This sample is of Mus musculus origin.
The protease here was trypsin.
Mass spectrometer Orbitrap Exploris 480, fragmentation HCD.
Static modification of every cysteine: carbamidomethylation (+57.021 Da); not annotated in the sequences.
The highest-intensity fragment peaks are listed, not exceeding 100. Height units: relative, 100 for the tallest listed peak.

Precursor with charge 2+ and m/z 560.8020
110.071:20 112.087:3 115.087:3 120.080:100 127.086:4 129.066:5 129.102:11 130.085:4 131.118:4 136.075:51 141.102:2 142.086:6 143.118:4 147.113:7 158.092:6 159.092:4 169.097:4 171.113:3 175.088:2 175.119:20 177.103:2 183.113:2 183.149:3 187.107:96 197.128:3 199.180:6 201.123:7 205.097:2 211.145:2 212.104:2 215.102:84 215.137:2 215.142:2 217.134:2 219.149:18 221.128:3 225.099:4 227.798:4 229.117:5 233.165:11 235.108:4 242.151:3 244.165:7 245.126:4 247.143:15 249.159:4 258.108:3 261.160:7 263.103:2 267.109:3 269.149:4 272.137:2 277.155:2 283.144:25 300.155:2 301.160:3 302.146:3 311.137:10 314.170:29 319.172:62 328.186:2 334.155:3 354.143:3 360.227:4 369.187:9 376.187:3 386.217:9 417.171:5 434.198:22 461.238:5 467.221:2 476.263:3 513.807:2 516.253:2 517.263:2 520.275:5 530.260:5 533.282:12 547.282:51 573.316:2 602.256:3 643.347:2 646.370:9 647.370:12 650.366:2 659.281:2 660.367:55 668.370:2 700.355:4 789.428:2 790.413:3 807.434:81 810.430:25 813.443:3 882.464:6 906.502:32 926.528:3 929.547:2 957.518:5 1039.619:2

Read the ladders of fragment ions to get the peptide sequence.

The precursor m/z of 560.8020 at charge 2+ translates to a neutral mass of 1119.589 Da.

y ladder (C-terminus first), start = water + proton (19.018):
y1 175.119: +156.101 = R
y3 319.172: +144.053 = a gap that may be G + S (this step gives no order)
y4 434.198: +115.026 = D
y5 547.282: +113.084 = L/I
y6 660.367: +113.085 = L/I
y7 807.434: +147.067 = F
y8 906.502: +99.068 = V
Step from the last y ion to MH+: 214.09 = a gap that may be D + V (this step gives no order)

Here is the b series, read from the N-terminus and starting from a proton (1.007):
b2 215.102: +214.095 = a gap that may be D + V (this step gives no order)
b3 314.170: +99.068 = V
b4 461.238: +147.068 = F

These singly charged ions give only part of the sequence: {214.095}VFLLD{144.053}R. Each L may be isoleucine.

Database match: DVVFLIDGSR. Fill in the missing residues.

Gap 214.095 -> DV (214.095)
Gap 144.053 -> GS (144.053)
The whole peptide comes to 1119.592 Da, against 1119.589 measured.

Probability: 99%
Peak assignments:
| m/z | ion |
|---|---|
| 112.087 | imm. R-NH3 |
| 120.080 | imm. F |
| 158.092 | y1-NH3 |
| 175.119 | y1 |
| 187.107 | a2 |
| 201.123 | int ID-CO |
| 215.102 | b2 |
| 219.149 | int VF-CO |
| 229.117 | int ID |
| 233.165 | int FL-CO |
| 245.126 | y2-NH3 |
| 247.143 | int VF |
| 261.160 | int FL |
| 301.160 | y3-H2O |
| 302.146 | y3-NH3 |
| 314.170 | b3 |
| 319.172 | y3 |
| 360.227 | int VFL |
| 417.171 | y4-NH3 |
| 434.198 | y4 |
| 461.238 | b4 |
| 530.260 | y5-NH3 |
| 547.282 | y5 |
| 660.367 | y6 |
| 789.428 | y7-H2O |
| 790.413 | y7-NH3 |
| 807.434 | y7 |
| 906.502 | y8 |